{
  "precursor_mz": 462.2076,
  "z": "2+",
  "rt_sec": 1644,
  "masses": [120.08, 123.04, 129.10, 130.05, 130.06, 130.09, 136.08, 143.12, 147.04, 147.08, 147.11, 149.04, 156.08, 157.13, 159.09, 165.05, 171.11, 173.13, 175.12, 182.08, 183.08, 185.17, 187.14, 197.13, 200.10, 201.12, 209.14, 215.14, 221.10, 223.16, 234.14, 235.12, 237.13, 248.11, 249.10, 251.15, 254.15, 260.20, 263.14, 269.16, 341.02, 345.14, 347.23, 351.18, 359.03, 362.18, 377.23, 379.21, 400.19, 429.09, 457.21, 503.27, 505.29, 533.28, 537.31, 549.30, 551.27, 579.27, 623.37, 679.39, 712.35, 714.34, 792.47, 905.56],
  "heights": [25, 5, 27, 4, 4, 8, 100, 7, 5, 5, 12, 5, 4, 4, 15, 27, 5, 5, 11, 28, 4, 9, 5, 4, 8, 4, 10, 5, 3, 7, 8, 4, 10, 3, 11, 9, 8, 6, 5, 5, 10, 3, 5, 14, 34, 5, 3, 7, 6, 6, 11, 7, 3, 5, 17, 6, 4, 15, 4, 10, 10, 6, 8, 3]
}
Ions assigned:
136.08  imm(Y)
182.08  y1
579.27  b6
351.18  b4
237.13  b2
209.14  a2
551.27  a6
345.14  y2
Peptide call: HVGGPMYY (prob. 50%); or another sequence or form (prob. 50%)
Precursor neutral mass: 922.401 Da

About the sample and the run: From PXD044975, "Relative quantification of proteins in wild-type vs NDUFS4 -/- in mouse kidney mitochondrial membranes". In terms of species, the sample is from Mus musculus. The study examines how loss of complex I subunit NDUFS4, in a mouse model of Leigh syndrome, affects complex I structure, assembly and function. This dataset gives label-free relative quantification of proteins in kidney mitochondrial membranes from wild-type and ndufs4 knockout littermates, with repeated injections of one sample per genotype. Sample conditions: material: kidney mitochondrial membranes; genotype: wild type; health: healthy; time: age 4-5 weeks. The proteins underwent trypsin digestion. Instrument used: Q Exactive HF. Fragmentation used: HCD.